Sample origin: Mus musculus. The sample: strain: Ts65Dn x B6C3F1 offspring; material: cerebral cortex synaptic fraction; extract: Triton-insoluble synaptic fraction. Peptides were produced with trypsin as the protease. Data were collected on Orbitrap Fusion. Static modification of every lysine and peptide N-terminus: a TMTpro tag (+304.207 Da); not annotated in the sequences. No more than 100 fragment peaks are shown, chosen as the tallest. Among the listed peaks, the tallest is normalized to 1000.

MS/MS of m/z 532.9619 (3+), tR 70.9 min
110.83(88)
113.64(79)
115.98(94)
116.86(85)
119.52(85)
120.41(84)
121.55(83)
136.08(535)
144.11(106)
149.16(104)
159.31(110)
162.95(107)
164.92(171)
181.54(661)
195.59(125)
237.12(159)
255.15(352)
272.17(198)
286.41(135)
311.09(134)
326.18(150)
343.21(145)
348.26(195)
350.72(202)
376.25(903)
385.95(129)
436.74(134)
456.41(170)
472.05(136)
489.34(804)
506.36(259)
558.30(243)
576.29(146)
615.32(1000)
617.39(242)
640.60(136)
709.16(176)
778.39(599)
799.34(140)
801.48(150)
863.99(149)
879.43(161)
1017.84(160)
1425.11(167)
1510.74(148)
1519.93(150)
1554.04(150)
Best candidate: ALQTTYGTNAPR
P(correct): 0.99
PTMs: only the fixed ones | Chemical formula: C63[13C]7H114N18[15N]2O22 | Intensity explained: 53% | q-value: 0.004 | From protein: Aflatoxin B1 aldehyde reductase member 2 (Akr7a2, Q8CG76) | Residues: 287-298 | Measured neutral mass: 1595.864 Da
Fragment matches:
272.17 → y2
343.21 → y3
558.30 → y5
615.32 → y6
778.39 → y7
879.43 → y8
376.25 → b1
489.34 → b2
617.39 → b3
255.15 → y2-NH3
326.18 → y3-NH3
801.48 → b5-H2O
348.26 → a1
136.08 → Imm-Y